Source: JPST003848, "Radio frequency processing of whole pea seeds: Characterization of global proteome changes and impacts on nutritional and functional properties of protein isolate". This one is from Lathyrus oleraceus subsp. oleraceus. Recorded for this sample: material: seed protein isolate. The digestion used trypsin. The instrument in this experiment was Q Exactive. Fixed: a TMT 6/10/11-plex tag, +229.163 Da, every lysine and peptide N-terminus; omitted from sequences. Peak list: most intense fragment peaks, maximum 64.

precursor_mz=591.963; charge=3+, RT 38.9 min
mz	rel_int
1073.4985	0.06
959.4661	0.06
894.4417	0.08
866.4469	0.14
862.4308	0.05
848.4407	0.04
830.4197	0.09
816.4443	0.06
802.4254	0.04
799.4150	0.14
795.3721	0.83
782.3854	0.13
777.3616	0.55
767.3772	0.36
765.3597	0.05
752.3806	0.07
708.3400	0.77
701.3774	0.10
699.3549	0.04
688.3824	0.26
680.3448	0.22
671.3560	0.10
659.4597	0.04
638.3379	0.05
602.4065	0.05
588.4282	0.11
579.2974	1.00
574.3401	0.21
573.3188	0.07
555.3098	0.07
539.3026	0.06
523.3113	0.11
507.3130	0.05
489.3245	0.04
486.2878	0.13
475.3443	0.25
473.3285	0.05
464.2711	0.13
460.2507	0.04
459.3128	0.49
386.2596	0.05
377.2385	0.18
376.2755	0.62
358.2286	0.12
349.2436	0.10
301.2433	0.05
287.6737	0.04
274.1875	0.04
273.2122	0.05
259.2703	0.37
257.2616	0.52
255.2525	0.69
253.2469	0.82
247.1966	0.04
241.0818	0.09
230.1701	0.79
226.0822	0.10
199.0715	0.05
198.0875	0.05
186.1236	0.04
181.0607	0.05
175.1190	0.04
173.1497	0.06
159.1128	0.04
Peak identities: 579.2974: b3 | 795.3721: b5 | 230.1701: cleaved tag | 708.3400: b4 | 376.2755: y1 | 777.3616: b5-H2O | 459.3128: y2-CH4SO | 767.3772: a5 | 688.3824: y4-CH4SO | 680.3448: a4 | 574.3401: y3-CH4SO | 377.2385: b1 | 866.4469: a6 | 464.2711: b2 | 523.3113: y2 | 349.2436: a1 | 894.4417: b6 | 752.3806: y4 | 816.4443: y5-CH4SO | 638.3379: y3 | 862.4308: y5-H2O
Top hit: FSDESVQNDM[+15.9949]K (prob. 99%)
Modified residues: oxidation on M10; Formula: C69[13C]8H122N16[15N]2O27S; Theoretical neutral mass: 1772.8657 Da; Intensity explained: 58%; Backbone bonds with an ion: 10 of 10; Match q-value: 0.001; Precursor neutral mass: 1772.867 Da